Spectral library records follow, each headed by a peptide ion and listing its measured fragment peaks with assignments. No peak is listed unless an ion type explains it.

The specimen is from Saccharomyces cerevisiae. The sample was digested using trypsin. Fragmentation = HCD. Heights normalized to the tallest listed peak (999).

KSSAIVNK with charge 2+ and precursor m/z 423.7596
84.081 559 imm(K-NH3)
86.097 56 imm(L/I)
101.108 35 a(1)
129.103 585 y(1)-H2O
130.087 454 y(1)-NH3
147.114 999 y(1)
244.132 21 y(2)-NH3
246.111 21 SSA internal
261.158 70 y(2)
342.217 23 y(3)-H2O
359.197 33 SSAI internal
360.228 35 y(3)
487.293 23 b(5)
631.384 27 y(6)
718.415 52 y(7)
Probability correct: 0.99

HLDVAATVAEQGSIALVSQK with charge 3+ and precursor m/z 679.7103
129.103 707 y(1)-H2O
345.686 353 b(7)-H2O++
362.208 755 y(3)
395.221 791 b(8)-H2O++
404.224 309 b(8)++
574.363 256 y(5)
607.328 382 b(6)
645.402 576 y(6)
690.366 631 b(7)-H2O
708.378 447 b(7)
758.488 239 y(7)
789.435 430 b(8)-H2O
807.445 488 b(8)
845.522 287 y(8)
878.486 296 b(9)
902.542 999 y(9)
1007.523 349 b(10)
1013.576 233 y(10)-NH3
1030.600 273 y(10)
1230.681 252 y(12)
Probability correct: 0.99

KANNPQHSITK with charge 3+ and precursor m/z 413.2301
86.097 252 imm(L/I)
110.072 999 imm(H)
129.103 771 y(1)-H2O
130.087 351 y(1)-NH3
147.114 417 y(1)
248.163 189 y(2)
411.203 220 b(4)-NH3
428.229 128 b(4)
439.222 103 b(8)++
448.281 109 y(4)
585.340 160 y(5)
Probability correct: 0.99

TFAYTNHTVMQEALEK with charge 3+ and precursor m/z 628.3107
120.082 198 imm(F)
129.103 123 y(1)-H2O
130.087 77 y(1)-NH3
136.077 110 imm(Y)
147.114 151 y(1)
173.130 433 TV-CO internal
201.126 148 TV internal
221.131 999 a(2)
249.126 253 b(2)
258.147 99 y(2)-H2O
276.158 78 y(2)
700.853 78 y(12)++
782.386 129 y(13)++
808.899 81 y(14)-H2O++
809.395 100 y(14)-NH3++
817.904 438 y(14)++
848.426 90 y(7)
947.497 91 y(8)
1048.544 114 y(9)
Probability correct: 0.99

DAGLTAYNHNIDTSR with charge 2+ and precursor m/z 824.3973
136.077 224 imm(Y)
175.121 287 y(1)
244.095 999 b(3)
329.186 253 a(4)
357.180 197 b(4)
363.202 414 y(3)
478.231 331 y(4)
511.256 187 b(6)-H2O
595.786 259 y(10)++
637.798 207 y(11)-NH3++
646.310 622 y(11)++
705.356 370 y(6)
731.360 249 y(13)++
766.881 310 y(14)++
815.388 300 precursor-H2O++
815.888 357 precursor-NH3++
842.416 444 y(7)
956.460 713 y(8)
1119.525 522 y(9)
1190.562 600 y(10)
1291.604 570 y(11)
Probability correct: 0.99